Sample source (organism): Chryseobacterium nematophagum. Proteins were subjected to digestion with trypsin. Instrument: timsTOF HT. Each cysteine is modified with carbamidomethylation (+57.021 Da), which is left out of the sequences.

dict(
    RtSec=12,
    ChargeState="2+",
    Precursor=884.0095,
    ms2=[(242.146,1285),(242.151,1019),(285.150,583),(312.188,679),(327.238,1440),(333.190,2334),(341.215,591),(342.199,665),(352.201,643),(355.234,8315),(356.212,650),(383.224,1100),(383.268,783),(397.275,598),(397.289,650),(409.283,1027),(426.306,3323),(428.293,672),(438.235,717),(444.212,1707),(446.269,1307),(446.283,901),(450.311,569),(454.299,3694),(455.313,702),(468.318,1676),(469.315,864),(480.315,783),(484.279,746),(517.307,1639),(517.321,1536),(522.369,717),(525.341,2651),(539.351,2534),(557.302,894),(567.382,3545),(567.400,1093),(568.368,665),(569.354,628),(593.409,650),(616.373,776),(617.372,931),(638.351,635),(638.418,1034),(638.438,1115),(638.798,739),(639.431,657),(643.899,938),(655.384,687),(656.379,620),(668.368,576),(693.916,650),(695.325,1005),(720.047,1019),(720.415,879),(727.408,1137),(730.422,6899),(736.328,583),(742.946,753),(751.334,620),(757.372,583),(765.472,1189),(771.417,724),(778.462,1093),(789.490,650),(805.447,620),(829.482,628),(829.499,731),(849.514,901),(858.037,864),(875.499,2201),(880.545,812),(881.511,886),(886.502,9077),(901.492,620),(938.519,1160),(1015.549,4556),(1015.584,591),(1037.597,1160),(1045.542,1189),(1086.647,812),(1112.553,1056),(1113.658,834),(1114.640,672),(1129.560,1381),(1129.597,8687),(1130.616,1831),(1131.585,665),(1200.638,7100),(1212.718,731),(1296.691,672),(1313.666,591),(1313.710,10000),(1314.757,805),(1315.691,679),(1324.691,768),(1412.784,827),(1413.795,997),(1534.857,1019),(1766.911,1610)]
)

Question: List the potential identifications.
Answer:
* AVALVLANEGVNVAITGR [0.99]

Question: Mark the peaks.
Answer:
  242.151 b3
  327.238 a4
  333.190 y3
  355.234 b4
  426.306 a5
  446.269 y4
  454.299 b5
  517.307 y5
  567.382 b6
  616.373 y6
  638.418 b7
  730.422 y7
  829.482 y8
  875.499 parent-NH3^2
  881.511 b9
  886.502 y9
  938.519 b10
  1015.549 y10
  1037.597 b11
  1112.553 y11-NH3
  1129.597 y11
  1200.638 y12
  1296.691 y13-NH3
  1313.710 y13
  1412.784 y14
  1413.795 y14 M+1

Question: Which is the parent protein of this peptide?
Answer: 3-ketoacyl-ACP reductase (D1631_14880, A0A3M7TKE1), residues 20 to 37; number of other genes with the same peptide: 1.